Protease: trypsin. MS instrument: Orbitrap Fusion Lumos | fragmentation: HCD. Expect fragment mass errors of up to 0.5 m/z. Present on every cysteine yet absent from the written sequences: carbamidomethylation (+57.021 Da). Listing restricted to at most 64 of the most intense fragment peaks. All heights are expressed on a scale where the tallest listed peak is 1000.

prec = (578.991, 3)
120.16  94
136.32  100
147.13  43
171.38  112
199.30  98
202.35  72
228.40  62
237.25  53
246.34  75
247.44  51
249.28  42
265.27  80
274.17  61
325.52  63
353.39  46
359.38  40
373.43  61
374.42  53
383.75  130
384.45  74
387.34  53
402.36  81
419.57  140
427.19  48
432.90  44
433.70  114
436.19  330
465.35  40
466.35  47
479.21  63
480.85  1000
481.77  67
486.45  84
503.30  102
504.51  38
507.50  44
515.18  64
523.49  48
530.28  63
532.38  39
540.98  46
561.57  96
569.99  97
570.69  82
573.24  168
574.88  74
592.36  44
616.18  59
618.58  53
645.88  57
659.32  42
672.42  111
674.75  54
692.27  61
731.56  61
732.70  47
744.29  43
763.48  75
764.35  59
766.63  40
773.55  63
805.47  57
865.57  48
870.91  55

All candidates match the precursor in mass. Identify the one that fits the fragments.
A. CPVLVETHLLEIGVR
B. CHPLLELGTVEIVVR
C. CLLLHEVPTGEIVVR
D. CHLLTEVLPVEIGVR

CLLLHEVPTGEIVVR (C). The counts of b and y ions that match are 4 for A, 4 for B, 17 for C and 7 for D.

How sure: 99%
Assigned peaks:
- b6(2+), 383.75
- b7(2+), 433.70
- y8(2+), 436.19
- y4, 486.45
- b9(2+), 532.38
- prec-18(3+), 573.24
- y11(2+), 618.58
- y6, 672.42
- y7, 773.55
- b7, 865.57